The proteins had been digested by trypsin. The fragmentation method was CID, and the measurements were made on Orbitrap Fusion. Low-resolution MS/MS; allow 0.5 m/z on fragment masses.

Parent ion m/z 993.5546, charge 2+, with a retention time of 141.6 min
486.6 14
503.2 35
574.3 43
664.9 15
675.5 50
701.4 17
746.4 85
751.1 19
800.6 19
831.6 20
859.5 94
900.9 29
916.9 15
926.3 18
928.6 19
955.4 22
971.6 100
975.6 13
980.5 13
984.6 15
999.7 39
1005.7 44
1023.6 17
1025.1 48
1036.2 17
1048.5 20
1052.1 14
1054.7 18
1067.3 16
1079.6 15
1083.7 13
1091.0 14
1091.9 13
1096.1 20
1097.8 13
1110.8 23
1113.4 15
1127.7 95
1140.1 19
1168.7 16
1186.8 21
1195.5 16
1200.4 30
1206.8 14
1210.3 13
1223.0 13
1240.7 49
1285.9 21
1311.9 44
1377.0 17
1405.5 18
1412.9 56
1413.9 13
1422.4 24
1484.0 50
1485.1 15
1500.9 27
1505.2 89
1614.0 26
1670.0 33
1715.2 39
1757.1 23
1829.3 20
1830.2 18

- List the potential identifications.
  (tmt)-SWATAIQAQVNTLTPR (secure)

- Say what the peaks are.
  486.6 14 ?
503.2 35 b_2
574.3 43 b_3
664.9 15 ?
675.5 50 b_4
701.4 17 y_6
746.4 85 b_5
751.1 19 ?
800.6 19 y_7
831.6 20 a_6
859.5 94 b_6
900.9 29 ?
916.9 15 ?
926.3 18 ?
928.6 19 y_8
955.4 22 ?
971.6 100 ?
975.6 13 ?
980.5 13 ?
984.6 15 p-H2O++
999.7 39 y_9
1005.7 44 ?
1023.6 17 ?
1025.1 48 ?
1036.2 17 ?
1048.5 20 ?
1052.1 14 ?
1054.7 18 ?
1067.3 16 ?
1079.6 15 ?
1083.7 13 ?
1091.0 14 ?
1091.9 13 ?
1096.1 20 ?
1097.8 13 ?
1110.8 23 ?
1113.4 15 ?
1127.7 95 y_10
1140.1 19 ?
1168.7 16 b_9-H2O
1186.8 21 b_9
1195.5 16 ?
1200.4 30 ?
1206.8 14 ?
1210.3 13 ?
1223.0 13 ?
1240.7 49 y_11
1285.9 21 b_10
1311.9 44 y_12
1377.0 17 ?
1405.5 18 ?
1412.9 56 y_13
1413.9 13 y_13 iso1
1422.4 24 ?
1484.0 50 y_14
1485.1 15 y_14 iso1
1500.9 27 b_12
1505.2 89 ?
1614.0 26 b_13
1670.0 33 y_15
1715.2 39 ?
1757.1 23 ?
1829.3 20 ?
1830.2 18 ?

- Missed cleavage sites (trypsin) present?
  It has none.

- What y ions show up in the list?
  y6, y7, y8, y9, y10, y11, y12, y13, y14 and y15.

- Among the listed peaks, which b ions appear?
  b2, b3, b4, b5, b6, b9, b10, b12 and b13.

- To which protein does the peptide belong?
  Alpha-1-syntrophin (SNTA1, Q13424), residues 259 to 274.